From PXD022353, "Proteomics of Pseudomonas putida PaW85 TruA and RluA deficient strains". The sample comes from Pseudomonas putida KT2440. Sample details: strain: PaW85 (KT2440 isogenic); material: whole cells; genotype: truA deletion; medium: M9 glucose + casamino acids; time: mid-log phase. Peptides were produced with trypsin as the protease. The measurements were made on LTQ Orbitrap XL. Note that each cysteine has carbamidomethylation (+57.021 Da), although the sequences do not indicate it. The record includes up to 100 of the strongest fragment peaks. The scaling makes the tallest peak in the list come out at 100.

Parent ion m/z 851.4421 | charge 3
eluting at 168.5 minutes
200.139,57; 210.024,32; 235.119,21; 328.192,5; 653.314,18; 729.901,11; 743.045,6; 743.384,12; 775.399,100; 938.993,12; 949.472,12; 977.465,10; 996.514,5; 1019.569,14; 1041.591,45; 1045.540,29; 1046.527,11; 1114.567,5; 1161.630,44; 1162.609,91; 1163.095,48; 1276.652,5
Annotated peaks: y9 at 1019.569, y19++ at 1045.540, y20+++ +H at 743.045, y21++ +P at 1162.609, b7 at 775.399, b9 +RD at 1046.527, a2 at 200.139, internal-PH at 235.119, y20+++ 13C at 743.384
Putative peptide: NLPHVDVRDVQGSDPVSLIAYEK with an M+1 precursor, 50% or NLPHVDVRDVQ[+0.9840]GSDPVSLIAYEK, 10%
A deamidated peptide is hard to tell from a heavier isotope of the unmodified one.